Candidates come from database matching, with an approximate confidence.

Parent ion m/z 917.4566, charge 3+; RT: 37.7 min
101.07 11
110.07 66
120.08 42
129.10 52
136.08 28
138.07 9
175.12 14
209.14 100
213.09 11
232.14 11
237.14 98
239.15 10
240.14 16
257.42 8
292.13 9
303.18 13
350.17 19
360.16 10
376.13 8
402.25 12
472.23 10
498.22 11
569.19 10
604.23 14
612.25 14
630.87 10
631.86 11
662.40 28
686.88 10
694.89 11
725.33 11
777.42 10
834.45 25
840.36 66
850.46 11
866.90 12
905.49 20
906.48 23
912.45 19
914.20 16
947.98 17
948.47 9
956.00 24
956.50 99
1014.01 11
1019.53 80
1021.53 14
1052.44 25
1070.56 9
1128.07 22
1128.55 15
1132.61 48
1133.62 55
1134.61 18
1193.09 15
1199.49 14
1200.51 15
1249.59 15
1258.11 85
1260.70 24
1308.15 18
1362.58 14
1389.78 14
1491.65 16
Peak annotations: y1 +R at 175.12; y2 +G at 232.14; y3 +A at 303.18; y4 +V at 402.25; y6 +FI at 662.40; y7 +D at 777.42; y8 +G at 834.45; y9 +A at 905.49; y10 +N at 1019.53; y11 +I at 1132.61; y12 +K at 1260.70; y12^2 at 630.87; y13^2 +Q at 694.89; y17^2 at 956.00; b2 +HV at 237.14; b5 +MED at 612.25; b6 +L at 725.33; b7 +D at 840.36; b9 +PD at 1052.44; b10 +F at 1199.49; b11 +Y at 1362.58; b3-18 at 350.17; a2 at 209.14; int DP at 213.09; int YQ at 292.13; int PDF at 360.16; Q immonium at 101.07; H immonium at 110.07; F immonium at 120.08; Y immonium at 136.08; y9 iso1 at 906.48
Peptide call: HVMEDLDPDFYQKINAGDFIVAGR (confidence 0.90)
Mods: none
Molecular formula: C123H184N32O38S
Calculated monoisotopic mass: 2749.3170 Da
Mass error: +11.3 ppm
Explained intensity: 57%
Backbone bonds with an ion: 18 of 23
From protein: 3-isopropylmalate dehydratase small subunit (leuD, A0A1M6IT39)
Residues: 37-60
Residues the ladder does not order: H1-V2, M3-D5, P8-D9, F19-I20

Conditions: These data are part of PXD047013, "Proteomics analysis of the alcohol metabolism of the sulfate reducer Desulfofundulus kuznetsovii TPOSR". The sample was obtained from Desulfofundulus sp. TPOSR. The sample: strain: TPOSR (DSM 110707); genome: GCF_011393055.1; material: cells; treatment: lactate (20 mM) as electron donor; time: mid-exponential phase. Enzyme used for proteolysis: trypsin. Fragmentation was carried out by HCD, with Orbitrap Exploris 480 as the instrument.